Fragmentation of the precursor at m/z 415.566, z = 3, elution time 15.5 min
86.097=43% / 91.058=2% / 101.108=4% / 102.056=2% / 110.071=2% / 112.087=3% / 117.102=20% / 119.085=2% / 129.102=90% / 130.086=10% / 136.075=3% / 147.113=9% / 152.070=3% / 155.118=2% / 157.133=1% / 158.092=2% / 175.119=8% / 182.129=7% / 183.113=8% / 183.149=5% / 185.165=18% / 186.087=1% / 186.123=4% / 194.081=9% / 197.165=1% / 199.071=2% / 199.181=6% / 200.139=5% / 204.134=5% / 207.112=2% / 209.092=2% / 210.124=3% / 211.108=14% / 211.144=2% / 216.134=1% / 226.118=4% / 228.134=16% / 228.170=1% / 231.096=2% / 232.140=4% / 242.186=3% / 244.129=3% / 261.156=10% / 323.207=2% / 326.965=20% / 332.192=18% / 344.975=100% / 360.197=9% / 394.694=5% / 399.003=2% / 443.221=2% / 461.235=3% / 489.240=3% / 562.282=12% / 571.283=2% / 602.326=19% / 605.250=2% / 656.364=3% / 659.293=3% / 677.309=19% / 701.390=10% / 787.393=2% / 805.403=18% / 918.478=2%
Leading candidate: VQVIKDTEAGGK 99%
Formula: C53H93N15O19
Explained intensity: 50%
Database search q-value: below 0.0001
Species: Priestia megaterium
Neutral mass: 1243.676 Da
Residues the ladder does not order: V1-Q2, V3-I4
Peak annotations: 86.097 imm L/I, 101.108 imm K, 102.056 imm E, 129.102 y1-18, 130.086 y1-17, 147.113 y1, 186.087 internal AGG, 186.123 y2-18, 200.139 a2, 204.134 y2, 210.124 b2-18, 211.108 b2-17, 228.134 b2, 244.129 y3-17, 261.156 y3, 332.192 y4, 394.694 y8-17^2, 443.221 y5-18, 461.235 y5, 562.282 y6, 659.293 y7-18, 677.309 y7, 787.393 y8-18, 805.403 y8

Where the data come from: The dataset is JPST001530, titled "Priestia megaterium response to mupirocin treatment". The sample was obtained from Priestia megaterium NBRC 15308 = ATCC 14581. Recorded for this sample: strain: NBRC 15308 (ATCC 14581). Digestion enzyme: trypsin. Acquired on Q Exactive.